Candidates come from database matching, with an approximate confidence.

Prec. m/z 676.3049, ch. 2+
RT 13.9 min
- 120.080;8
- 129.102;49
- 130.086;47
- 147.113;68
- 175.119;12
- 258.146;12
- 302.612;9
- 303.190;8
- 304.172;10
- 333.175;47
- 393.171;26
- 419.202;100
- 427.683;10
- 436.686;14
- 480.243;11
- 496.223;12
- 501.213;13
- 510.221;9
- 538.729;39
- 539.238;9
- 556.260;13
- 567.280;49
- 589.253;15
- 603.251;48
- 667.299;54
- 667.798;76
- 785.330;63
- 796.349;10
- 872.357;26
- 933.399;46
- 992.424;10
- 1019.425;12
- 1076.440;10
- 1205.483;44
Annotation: 147.113 = y1, 333.175 = y3, 480.243 = y4, 567.280 = y5, 796.349 = y7, 933.399 = y8, 304.172 = b2, 419.202 = b3, 556.260 = b4, 785.330 = b6, 393.171 = b6^2, 872.357 = b7, 436.686 = b7^2, 1019.425 = b8, 510.221 = b8^2, 1076.440 = b9, 538.729 = b9^2, 1205.483 = b10, 603.251 = b10^2, 129.102 = y1-H2O, 130.086 = y1-NH3, 258.146 = y2-H2O, 589.253 = y10-H2O^2, 539.238 = b4-NH3, 427.683 = b7-H2O^2, 501.213 = b8-H2O^2, 667.299 = precursor-H2O^2, 667.798 = precursor-NH3^2, 120.080 = immonium F
Peptide call: RFDHNDSFGEK
Probability correct: 99%
Mods: none
Precursor error: -0.0 ppm
Bond coverage: 8 of 10
Protein: K Homology domain-containing protein (NEZAVI_LOCUS5212, A0A9P0H3T1)
Position in protein: 61-71
Species: Nezara viridula
Neutral mass: 1350.595 Da

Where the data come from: This sample is of Nezara viridula origin. Sample conditions: material: salivary glands; sex and stage: mature female; extract: soluble protein extract, trypsin digest. The protease here was trypsin. Mass spectrometer used: Q Exactive Plus.